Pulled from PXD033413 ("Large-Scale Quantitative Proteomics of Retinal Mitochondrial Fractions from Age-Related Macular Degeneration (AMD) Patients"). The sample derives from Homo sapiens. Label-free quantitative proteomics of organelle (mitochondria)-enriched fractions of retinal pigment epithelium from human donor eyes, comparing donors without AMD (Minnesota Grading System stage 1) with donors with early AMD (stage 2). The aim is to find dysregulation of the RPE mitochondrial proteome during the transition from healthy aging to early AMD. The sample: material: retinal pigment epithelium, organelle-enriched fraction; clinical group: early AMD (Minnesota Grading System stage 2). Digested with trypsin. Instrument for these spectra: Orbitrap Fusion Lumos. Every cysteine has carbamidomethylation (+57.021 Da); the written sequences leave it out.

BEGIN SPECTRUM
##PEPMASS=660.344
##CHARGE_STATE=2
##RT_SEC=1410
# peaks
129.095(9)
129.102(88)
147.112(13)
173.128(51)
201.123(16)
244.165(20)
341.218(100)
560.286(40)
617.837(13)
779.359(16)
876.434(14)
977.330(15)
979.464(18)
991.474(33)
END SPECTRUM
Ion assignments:
y1 147.112
y2 244.165
y3 341.218
y8 991.474
y9²⁺ 560.286
b2 201.123
b8 979.464
y1-H2O 129.102
a2 173.128
Peptide: SIKDDEYKPPK, probability 0.99
Elemental formula: C59H94N14O20
Cleavages seen: 5 of 10
From protein: Zinc transporter 7 (SLC30A7, Q8NEW0)
Location: 5-15
Organism: Homo sapiens
Termini: one end was not made by the enzyme
Residues the ladder does not order: S1-I2, D4-K8